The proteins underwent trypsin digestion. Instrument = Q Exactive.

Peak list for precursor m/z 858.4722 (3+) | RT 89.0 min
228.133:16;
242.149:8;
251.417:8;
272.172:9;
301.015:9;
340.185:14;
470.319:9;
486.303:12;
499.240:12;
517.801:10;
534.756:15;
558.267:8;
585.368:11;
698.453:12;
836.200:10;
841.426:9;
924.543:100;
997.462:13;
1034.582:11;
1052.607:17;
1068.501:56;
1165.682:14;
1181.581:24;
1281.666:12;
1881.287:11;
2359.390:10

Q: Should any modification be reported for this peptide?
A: No, none to report.

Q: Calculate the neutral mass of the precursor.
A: 2572.395 Da [(m/z − 1.00728) × 3].

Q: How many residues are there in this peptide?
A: 23 amino acid residues.

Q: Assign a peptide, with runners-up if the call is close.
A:
1. VAYSHPNVEAIVQLQPELVLTPR (99%)

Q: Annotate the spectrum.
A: y2 +PR = 272.172 | y4 +LT = 486.303 | y5 +V = 585.368 | y6 +L = 698.453 | y8 +PE = 924.543 | y9 +Q = 1052.607 | y10 +L = 1165.682 | b5 = 558.267 | b9 = 997.462 | b9^2 = 499.240 | b10 +A = 1068.501 | b10^2 = 534.756 | b11 +I = 1181.581 | y9-H2O = 1034.582 | y9-H2O^2 = 517.801 | internal VQ = 228.133 | internal QL = 242.149 | internal PEL = 340.185

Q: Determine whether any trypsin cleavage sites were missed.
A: Count: 0.